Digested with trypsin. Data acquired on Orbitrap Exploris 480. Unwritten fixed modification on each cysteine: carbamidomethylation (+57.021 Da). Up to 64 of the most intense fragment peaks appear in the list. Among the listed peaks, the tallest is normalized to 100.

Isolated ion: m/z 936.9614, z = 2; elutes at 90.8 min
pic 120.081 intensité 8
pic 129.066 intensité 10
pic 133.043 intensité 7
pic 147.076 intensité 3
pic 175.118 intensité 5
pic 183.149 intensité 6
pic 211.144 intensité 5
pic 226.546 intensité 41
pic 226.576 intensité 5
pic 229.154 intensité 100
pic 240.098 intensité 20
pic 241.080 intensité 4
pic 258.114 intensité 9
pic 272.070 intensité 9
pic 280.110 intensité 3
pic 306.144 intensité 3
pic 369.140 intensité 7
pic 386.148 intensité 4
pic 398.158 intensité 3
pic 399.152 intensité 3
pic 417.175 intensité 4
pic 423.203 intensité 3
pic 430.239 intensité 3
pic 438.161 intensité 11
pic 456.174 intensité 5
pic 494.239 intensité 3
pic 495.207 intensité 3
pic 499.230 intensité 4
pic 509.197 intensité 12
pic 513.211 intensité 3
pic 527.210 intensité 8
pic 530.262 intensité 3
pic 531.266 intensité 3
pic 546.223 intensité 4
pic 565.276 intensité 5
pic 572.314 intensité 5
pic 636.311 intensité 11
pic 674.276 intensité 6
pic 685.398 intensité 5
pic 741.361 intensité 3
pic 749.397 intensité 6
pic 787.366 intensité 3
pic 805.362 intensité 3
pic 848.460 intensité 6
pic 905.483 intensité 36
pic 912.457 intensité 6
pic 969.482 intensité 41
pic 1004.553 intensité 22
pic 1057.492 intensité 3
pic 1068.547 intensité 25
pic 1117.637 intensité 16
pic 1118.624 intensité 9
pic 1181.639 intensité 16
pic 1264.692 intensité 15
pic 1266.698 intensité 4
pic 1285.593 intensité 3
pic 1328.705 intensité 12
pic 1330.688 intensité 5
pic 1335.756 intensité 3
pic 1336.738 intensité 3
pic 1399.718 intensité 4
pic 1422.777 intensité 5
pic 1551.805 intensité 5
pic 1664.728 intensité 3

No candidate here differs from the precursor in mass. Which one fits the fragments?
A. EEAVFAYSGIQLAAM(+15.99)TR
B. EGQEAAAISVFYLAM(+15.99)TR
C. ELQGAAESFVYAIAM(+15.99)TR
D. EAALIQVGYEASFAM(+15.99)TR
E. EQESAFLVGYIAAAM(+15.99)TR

E

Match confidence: 0.99
Ion assignments: y9 (969.482); y9-CH4SO (905.483); y10 (1068.547); y10-CH4SO (1004.553); b2-H2O (240.098); y11-CH4SO (1117.637); y11 (1181.639); y12 (1328.705); y6 (636.311); b5-H2O (527.210); Imm-F (120.081); b3-H2O (369.140); y8 (912.457); b6-H2O (674.276); y8-CH4SO (848.460); y7 (749.397); y1 (175.118); y14-CH4SO (1422.777); b4-H2O (456.174); y7-CH4SO (685.398); y5 (565.276); y6-CH4SO (572.314); y13 (1399.718); b2-NH3 (241.080); y4-CH4SO (430.239); y4 (494.239); y3 (423.203); b7 (805.362); b7-H2O (787.366); int(SAF) (306.144)